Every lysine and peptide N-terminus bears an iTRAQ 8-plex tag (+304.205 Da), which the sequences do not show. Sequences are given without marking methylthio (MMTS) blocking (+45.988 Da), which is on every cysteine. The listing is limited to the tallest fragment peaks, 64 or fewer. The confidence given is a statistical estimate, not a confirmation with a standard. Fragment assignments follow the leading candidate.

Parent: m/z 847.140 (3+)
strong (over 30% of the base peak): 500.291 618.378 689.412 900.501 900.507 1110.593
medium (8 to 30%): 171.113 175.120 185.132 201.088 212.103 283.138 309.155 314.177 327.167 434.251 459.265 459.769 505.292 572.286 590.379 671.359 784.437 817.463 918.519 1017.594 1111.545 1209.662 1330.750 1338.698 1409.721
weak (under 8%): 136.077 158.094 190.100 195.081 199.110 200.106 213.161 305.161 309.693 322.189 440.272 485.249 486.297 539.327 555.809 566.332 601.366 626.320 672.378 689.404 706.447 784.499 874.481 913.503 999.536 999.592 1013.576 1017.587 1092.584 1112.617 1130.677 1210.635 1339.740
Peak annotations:
1110.593 → y_9
900.507 → b_6-H2O
618.378 → b_3
689.412 → b_4
918.519 → b_6
572.286 → y_4
817.463 → b_5
327.167 → int(PTQ)
671.359 → y_5
505.292 → b_2
434.251 → b_1
175.120 → y_1
784.437 → y_6
1409.721 → y_12
171.113 → int(PT-CO)
1209.662 → y_10
201.088 → int(AE)
1330.750 → b_10
309.155 → int(PTQ-H2O)
590.379 → a_3
1338.698 → y_11
485.249 → y_3
1017.587 → b_7
136.077 → imm. Y
199.110 → int(PT)
305.161 → y_2-NH3
322.189 → y_2
999.592 → b_7-H2O
213.161 → int(VL)
1130.677 → b_8
1092.584 → y_9-H2O
158.094 → y_1-NH3
555.809 → y_9²⁺
Hits: {"EALAQTVLAEVPTQLVSYFR": "confident"}
Mods: only the fixed ones; Chemical formula: C109[13C]7H187N28[15N]O34; Monoisotopic mass: 2538.4000 Da; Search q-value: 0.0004; From protein: Copine-1 (CPNE1, Q99829); Location: 495-514; Species: Homo sapiens

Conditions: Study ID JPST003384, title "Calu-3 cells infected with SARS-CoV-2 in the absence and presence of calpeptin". Sample species: Homo sapiens. Sample details: strain: Calu-3; material: cells. Enzymatic digestion was performed using trypsin. Measurements were performed with TripleTOF 5600 as the instrument.